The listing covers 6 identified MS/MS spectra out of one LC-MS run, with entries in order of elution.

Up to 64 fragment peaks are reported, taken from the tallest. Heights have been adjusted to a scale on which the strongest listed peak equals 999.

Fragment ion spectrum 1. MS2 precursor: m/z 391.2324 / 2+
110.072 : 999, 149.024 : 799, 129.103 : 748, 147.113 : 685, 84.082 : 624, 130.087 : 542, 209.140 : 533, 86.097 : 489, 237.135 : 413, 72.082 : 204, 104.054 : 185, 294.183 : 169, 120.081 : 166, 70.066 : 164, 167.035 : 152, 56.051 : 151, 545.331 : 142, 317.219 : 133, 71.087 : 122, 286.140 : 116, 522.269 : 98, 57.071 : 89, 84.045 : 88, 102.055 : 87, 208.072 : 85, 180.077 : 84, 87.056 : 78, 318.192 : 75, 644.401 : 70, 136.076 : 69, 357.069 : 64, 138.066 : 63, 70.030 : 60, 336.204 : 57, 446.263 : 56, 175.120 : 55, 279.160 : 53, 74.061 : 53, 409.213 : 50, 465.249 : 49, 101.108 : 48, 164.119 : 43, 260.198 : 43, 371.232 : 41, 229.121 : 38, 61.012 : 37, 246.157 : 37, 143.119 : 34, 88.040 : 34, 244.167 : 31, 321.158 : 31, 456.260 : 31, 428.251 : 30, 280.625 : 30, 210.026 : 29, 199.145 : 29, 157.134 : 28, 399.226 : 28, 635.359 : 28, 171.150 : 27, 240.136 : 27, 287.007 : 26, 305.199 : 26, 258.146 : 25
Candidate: HVVEGLK (99%)
Annotation: {"immonium V": 72.082, "immonium E-H2O": 84.045, "immonium K-NH3": 84.082, "immonium L/I": 86.097, "immonium K": 101.108, "immonium E": 102.055, "immonium H": 110.072, "y1-H2O": 129.103, "y1-NH3": 130.087, "y1": 147.113, "internal VV-CO": 171.150, "internal VV": 199.145, "a2": 209.140, "internal VE": 229.121, "b2": 237.135, "y2": 260.198, "internal VEG": 286.140, "y3": 317.219, "b3-H2O": 318.192, "b3": 336.204, "internal VEGL": 399.226, "y4-H2O": 428.251, "y4": 446.263, "b4": 465.249, "b5": 522.269, "y5": 545.331, "b6": 635.359, "y6": 644.401}

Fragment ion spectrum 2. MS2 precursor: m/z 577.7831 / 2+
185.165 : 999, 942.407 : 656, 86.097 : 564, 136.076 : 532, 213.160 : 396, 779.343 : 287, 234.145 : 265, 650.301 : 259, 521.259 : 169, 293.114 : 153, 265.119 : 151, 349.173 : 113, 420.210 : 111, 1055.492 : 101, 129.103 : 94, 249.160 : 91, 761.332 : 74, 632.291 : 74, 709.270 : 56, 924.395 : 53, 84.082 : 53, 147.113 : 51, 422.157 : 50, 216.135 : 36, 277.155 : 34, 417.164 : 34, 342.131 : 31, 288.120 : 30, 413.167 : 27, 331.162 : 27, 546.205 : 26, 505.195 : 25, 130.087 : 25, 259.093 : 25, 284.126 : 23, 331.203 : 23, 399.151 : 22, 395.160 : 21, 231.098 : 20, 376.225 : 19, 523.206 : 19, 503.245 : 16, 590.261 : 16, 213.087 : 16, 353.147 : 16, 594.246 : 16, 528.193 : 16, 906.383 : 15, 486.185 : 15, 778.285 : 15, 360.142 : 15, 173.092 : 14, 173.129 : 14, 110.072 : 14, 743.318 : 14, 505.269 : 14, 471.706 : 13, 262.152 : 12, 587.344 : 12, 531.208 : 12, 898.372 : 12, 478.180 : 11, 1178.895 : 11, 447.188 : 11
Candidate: VLYEETADSK (99%)
Annotation: {"immonium K-NH3": 84.082, "immonium L/I": 86.097, "y1-H2O": 129.103, "y1-NH3": 130.087, "immonium Y": 136.076, "y1": 147.113, "internal TA": 173.092, "a2": 185.165, "internal ET-H2O": 213.087, "b2": 213.160, "y2-H2O": 216.135, "internal ET": 231.098, "y2": 234.145, "internal LY-CO": 249.160, "internal EE": 259.093, "internal YE-CO": 265.119, "internal LY": 277.155, "internal TAD": 288.120, "internal YE": 293.114, "y3-H2O": 331.162, "internal EET-H2O": 342.131, "y3": 349.173, "internal EET": 360.142, "b3": 376.225, "internal ETAD": 417.164, "y4": 420.210, "internal YEE": 422.157, "y8 2+": 471.706, "y5-H2O": 503.245, "b4": 505.269, "y5": 521.259, "internal YEET": 523.206, "y6-H2O": 632.291, "y6": 650.301, "y7-H2O": 761.332, "y7": 779.343, "y8-H2O": 924.395, "y8": 942.407, "y9": 1055.492}

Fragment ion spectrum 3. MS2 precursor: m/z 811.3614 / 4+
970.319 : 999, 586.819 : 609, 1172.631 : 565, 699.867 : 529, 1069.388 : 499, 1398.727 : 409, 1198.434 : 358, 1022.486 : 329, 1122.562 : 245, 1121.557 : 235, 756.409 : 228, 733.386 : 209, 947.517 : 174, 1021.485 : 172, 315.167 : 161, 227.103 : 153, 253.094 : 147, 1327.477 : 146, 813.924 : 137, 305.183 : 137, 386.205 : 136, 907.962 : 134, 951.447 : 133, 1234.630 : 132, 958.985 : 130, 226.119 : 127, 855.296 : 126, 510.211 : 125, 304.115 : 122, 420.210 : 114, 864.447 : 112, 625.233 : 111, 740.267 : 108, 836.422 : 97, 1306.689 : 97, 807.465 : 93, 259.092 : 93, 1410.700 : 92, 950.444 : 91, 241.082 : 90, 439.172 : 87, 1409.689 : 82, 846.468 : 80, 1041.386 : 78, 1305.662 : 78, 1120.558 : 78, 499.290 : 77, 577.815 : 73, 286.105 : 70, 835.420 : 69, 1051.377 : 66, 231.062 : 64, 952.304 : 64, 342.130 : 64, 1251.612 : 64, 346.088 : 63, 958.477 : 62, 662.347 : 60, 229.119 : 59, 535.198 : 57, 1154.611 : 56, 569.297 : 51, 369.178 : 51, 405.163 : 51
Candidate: HDWADDDDVEETSTDLPEPQTIANKDGTK (99%)
Annotation: {"internal PQ": 226.119, "internal PE": 227.103, "internal VE": 229.119, "internal DD": 231.062, "internal EE-H2O": 241.082, "b2": 253.094, "internal EE": 259.092, "b5-H2O 2+": 304.115, "y3": 305.183, "internal DDD": 346.088, "internal TSTD": 405.163, "y4": 420.210, "b3": 439.172, "b4": 510.211, "b9 2+": 535.198, "y11-H2O 2+": 577.815, "y11 2+": 586.819, "b5": 625.233, "y6": 662.347, "y13 2+": 699.867, "y7": 733.386, "b6": 740.267, "y14 2+": 756.409, "y15 2+": 813.924, "y8": 846.468, "b7": 855.296, "y16 2+": 864.447, "y17 2+": 907.962, "y9": 947.517, "b8-H2O": 952.304, "b8": 970.319, "b9-H2O": 1051.377, "b9": 1069.388, "y11-H2O": 1154.611, "y11": 1172.631, "b10": 1198.434, "b11": 1327.477, "y13": 1398.727}
Likely interfering peptide: SNIALVADGASADSLSK (2+, m/z 809.92): b3 315.167, b4 386.205, b5 499.290, y9 835.420, y10 950.444, y11 1021.485, y12 1120.558

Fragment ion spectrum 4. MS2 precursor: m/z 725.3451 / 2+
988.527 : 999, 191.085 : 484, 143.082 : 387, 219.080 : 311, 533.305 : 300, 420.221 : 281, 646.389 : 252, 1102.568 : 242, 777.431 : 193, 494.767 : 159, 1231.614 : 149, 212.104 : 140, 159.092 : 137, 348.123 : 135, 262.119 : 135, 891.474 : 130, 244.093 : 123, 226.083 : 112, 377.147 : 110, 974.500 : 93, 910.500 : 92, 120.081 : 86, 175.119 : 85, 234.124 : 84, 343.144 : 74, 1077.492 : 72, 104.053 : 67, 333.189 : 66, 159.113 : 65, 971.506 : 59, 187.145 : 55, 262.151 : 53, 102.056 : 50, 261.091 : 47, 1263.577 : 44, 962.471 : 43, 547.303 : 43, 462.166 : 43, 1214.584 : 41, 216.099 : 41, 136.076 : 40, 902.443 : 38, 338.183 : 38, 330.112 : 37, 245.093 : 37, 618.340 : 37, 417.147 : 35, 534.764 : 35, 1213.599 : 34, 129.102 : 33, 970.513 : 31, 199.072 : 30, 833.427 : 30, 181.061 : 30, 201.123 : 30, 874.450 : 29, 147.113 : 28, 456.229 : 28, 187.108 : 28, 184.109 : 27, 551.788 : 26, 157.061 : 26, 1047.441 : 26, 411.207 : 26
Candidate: SVWDENTAAVMAR (90%)
Annotation: {"immonium E": 102.056, "immonium M": 104.053, "immonium W": 159.092, "a2": 159.113, "y1": 175.119, "b2": 187.108, "y5": 547.303, "y6": 618.340, "y8": 833.427, "y9": 962.471, "y10": 1077.492, "y11": 1263.577}

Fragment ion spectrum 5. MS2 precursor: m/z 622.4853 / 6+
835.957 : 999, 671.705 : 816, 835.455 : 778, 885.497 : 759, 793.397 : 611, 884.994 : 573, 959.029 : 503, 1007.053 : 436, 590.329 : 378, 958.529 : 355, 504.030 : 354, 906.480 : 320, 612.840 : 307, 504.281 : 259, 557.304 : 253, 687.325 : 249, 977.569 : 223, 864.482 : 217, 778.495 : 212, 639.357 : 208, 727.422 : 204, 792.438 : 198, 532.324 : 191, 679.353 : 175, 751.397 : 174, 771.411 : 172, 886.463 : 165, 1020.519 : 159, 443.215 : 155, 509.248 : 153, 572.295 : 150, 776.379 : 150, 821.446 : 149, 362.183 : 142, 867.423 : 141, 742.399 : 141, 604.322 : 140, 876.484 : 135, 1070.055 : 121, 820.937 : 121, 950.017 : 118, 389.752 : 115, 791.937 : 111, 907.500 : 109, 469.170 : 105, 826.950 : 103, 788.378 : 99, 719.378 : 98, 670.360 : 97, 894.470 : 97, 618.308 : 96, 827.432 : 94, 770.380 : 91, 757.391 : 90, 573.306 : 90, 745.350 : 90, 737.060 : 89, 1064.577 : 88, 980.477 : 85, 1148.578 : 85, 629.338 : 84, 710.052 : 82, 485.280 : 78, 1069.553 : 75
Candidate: GVNHTLGNLNQNEDPNPFVSEFKDREPPRPALK (90%)
Annotation: {"y7 2+": 389.752, "y12 3+": 485.280, "b5": 509.248, "y9 2+": 532.324, "y14 3+": 557.304, "y15 3+": 590.329, "b6-H2O": 604.322, "y16 3+": 639.357, "y17 3+": 671.705, "b7": 679.353, "b13-H2O 2+": 687.325, "y12 2+": 727.422, "b8-NH3": 776.379, "y7": 778.495, "y13 2+": 791.937, "y13 2+ M+1": 792.438, "b8": 793.397, "y14-NH3 2+": 826.950, "y14 2+": 835.455, "y14 2+ M+1": 835.957, "y15-NH3 2+": 876.484, "y15 2+": 884.994, "y15 2+ M+1": 885.497, "b9": 906.480, "y16-NH3 2+": 950.017, "y16 2+": 958.529, "y16 2+ M+1": 959.029, "y17 2+": 1007.053, "b10": 1020.519, "b11": 1148.578}

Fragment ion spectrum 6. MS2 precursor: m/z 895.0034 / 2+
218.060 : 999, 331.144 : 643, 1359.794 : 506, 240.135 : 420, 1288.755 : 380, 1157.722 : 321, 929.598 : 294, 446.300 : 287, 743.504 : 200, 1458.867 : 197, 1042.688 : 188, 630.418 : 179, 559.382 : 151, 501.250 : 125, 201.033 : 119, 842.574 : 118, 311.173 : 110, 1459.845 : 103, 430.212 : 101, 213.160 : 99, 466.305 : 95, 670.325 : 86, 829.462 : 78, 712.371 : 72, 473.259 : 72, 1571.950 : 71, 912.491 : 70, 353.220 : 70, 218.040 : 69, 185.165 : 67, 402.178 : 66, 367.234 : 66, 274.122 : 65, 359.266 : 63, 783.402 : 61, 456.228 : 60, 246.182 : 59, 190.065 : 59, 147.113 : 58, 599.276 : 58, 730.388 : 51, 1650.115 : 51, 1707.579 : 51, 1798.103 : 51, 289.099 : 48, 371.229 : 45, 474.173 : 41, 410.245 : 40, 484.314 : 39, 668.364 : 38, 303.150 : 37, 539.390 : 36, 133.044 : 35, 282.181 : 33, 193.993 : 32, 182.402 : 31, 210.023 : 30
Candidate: GC[Carbamidomethyl]IVAMDLSVLALSIVK (99%)
Annotation: {"immonium C(cam)": 133.044, "y1": 147.113, "internal IV-CO": 185.165, "a2": 190.065, "internal IV": 213.160, "b2": 218.060, "y2": 246.182, "internal C[Carbamidomethyl]I": 274.122, "a3": 303.150, "b3": 331.144, "y3": 359.266, "internal SVLA": 371.229, "b4": 430.212, "y4": 446.300, "b5": 501.250, "y5": 559.382, "y6": 630.418, "y7": 743.504, "y8": 842.574, "y9": 929.598, "y10": 1042.688, "y11": 1157.722, "y12": 1288.755, "y13": 1359.794, "y14": 1458.867, "y15": 1571.950}

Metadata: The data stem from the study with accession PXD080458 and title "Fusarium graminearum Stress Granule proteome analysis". Sample source (organism): Fusarium graminearum. Stress granule-enriched fraction separated by SDS-PAGE; bands excised and trypsin digested; EASY-nLC-1000 with PepMap C18, 90 min gradient; Q Exactive, positive mode, data-dependent top-10 HCD. Sample conditions: extract: stress granule-enriched fraction. Peptides were produced with trypsin as the protease. Note that the instrument was Q Exactive.